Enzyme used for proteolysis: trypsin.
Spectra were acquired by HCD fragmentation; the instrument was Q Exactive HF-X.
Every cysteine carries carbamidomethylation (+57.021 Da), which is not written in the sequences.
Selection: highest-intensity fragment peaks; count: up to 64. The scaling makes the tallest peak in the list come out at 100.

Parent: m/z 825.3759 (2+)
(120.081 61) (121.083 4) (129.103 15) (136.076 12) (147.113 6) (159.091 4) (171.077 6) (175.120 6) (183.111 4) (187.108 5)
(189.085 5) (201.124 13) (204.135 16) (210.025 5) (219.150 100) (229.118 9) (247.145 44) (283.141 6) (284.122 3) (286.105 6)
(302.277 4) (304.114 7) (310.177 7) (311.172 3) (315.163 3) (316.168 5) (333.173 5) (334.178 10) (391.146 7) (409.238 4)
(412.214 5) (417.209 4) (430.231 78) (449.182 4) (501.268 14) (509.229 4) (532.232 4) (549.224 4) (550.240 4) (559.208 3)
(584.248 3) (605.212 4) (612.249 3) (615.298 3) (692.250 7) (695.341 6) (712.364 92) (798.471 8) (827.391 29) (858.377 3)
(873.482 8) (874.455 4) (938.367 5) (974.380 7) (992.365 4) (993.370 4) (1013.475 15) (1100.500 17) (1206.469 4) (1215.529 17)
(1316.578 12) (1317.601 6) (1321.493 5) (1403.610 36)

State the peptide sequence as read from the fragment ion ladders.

Precursor m/z = 825.3759, charge = 2+, neutral mass = 1648.737 Da.

The y series goes from the C-terminus, and its starting value is water plus a proton (19.018):
y1 147.113: +128.095 = K
y2 204.135: +57.022 = G
y3 333.173: +129.038 = E
y4 430.231: +97.058 = P
y5 501.268: +71.037 = A
y7 712.364: +211.096 = a gap, perhaps N + P
y8 827.391: +115.027 = D
y9 1013.475: +186.084 = W
y10 1100.500: +87.025 = S
y11 1215.529: +115.029 = D
y12 1316.578: +101.049 = T
y13 1403.610: +87.032 = S
MH+ - last y ion: 246.13 = a gap, perhaps F + V

The b ladder begins at 1.007 (a proton) and is read from the N-terminus:
b2 247.145: +246.138 = a gap, perhaps F + V
b3 334.178: +87.033 = S

From these steps alone: [246.138 Da]STDSWD[211.096 Da]APEGK.

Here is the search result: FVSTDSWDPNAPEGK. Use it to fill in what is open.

246.138: FV, 246.137 by calculation
211.096: PN, 211.096 by calculation
Calculated mass 1648.737 Da; observed 1648.737 Da.

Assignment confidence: secure
Peaks accounted for: 120.081 (immonium F), 121.083 (immonium F isotope), 129.103 (y1-18), 147.113 (y1), 159.091 (immonium W), 187.108 (y2-17), 204.135 (y2), 219.150 (a2), 247.145 (b2), 283.141 (internal PNA), 286.105 (internal STD-18), 304.114 (internal STD), 315.163 (y3-18), 316.168 (b3-18), 333.173 (y3), 334.178 (b3), 391.146 (internal STDS), 417.209 (b4-18), 430.231 (y4), 501.268 (y5), 695.341 (y7-17), 712.364 (y7), 827.391 (y8), 1013.475 (y9), 1100.500 (y10), 1215.529 (y11), 1316.578 (y12), 1403.610 (y13)